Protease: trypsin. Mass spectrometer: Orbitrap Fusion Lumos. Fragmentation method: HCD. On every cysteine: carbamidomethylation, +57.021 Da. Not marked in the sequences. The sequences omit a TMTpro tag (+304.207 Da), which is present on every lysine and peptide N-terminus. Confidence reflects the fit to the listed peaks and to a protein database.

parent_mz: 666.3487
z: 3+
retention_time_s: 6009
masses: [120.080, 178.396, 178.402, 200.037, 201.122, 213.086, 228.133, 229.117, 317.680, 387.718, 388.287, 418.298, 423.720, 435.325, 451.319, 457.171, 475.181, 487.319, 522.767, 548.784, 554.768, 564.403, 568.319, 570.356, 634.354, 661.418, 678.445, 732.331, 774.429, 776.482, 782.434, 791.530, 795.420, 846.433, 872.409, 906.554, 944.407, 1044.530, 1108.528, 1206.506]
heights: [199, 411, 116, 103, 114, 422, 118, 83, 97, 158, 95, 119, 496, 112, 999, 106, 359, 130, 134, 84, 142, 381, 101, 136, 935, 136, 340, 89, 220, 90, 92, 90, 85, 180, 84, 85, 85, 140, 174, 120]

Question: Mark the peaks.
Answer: y1 at 451.319, y2 at 564.403, y3 at 678.445, y4 at 791.530, y5 at 906.554, b1 at 418.298, b3 at 732.331, b5 at 944.407, b7 at 1206.506, y3-NH3 at 661.418, b2-H3PO4 at 487.319, b3-H3PO4 at 634.354, b5-H3PO4 at 846.433, b7-H3PO4 at 1108.528, int. DL-CO at 201.122, int. PD at 213.086, int. LN at 228.133, int. DL at 229.117, int. PDFD at 475.181, imm(F) at 120.080

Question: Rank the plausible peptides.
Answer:
1. IS(ph)M(ox)PDFDLNLK | 0.99

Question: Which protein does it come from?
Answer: Neuroblast differentiation-associated protein AHNAK (AHNAK, Q09666), residues 3671 to 3681.